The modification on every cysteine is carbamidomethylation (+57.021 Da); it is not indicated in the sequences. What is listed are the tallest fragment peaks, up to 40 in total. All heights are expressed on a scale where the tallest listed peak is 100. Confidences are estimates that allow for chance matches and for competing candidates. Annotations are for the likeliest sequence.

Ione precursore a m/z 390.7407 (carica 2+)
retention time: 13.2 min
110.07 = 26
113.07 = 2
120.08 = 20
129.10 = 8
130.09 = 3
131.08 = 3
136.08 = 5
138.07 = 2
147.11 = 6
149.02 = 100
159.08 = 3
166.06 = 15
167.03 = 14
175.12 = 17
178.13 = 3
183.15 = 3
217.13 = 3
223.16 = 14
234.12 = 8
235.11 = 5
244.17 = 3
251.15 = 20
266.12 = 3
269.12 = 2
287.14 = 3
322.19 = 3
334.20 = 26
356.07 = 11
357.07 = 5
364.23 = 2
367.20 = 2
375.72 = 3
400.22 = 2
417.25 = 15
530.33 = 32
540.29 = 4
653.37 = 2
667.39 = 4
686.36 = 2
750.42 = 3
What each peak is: 147.11 y1 +K, 417.25 y5, 530.33 y6 +I, 251.15 b2 +HI, 364.23 b3 +I, 129.10 y1-H2O, 130.09 y1-NH3, 400.22 y5-NH3, 223.16 a2, 110.07 Imm-H
Call: HIIAGAAK
Match confidence: leaning
Other possibilities: IHIAGAAK, doubtful
The peaks leave doubt about the order of one residue pair.

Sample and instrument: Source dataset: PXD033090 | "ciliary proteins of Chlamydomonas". Sample from Chlamydomonas reinhardtii. Experimental condition: strain: 21gr (CC-1690, mt+); genotype: wild type; material: cilia. Digestion: trypsin. Note that the data were acquired on Q Exactive HF with HCD fragmentation.